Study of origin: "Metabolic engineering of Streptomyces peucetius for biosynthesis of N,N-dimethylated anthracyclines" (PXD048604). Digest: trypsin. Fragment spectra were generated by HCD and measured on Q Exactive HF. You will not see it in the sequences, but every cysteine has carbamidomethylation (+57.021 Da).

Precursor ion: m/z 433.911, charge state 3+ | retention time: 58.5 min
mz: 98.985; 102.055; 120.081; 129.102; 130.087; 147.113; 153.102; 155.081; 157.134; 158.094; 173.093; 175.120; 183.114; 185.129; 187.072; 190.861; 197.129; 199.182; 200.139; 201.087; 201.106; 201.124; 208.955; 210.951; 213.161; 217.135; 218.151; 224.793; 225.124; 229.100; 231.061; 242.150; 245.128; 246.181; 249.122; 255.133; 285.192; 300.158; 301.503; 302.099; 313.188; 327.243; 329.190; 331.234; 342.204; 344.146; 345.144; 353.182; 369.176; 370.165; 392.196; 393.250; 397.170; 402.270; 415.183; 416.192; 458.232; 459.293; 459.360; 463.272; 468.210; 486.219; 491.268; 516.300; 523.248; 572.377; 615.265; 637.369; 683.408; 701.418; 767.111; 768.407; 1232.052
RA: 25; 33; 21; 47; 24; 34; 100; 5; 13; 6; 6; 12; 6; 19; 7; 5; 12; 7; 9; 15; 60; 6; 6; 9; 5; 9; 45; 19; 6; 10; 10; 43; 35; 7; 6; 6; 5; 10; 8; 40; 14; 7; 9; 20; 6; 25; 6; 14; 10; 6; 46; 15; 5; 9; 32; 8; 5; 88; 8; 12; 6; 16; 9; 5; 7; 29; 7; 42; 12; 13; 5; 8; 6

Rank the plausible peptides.
IDDALAELGALAK (prob. 0.95)

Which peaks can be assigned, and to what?
E immonium: 102.055
y1-18: 129.102
y1-17: 130.087
y1: 147.113
y2-18: 200.139
a2: 201.124
y2: 218.151
LGA internal: 242.150
DAL internal: 300.158
DDA internal: 302.099
GALA internal: 313.188
y3: 331.234
y7-18^2: 342.204
b3: 344.146
b4-18: 397.170
y4: 402.270
b4: 415.183
y5: 459.293
y6: 572.377
y7-18: 683.408
y7: 701.418

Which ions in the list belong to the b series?
b3 and b4.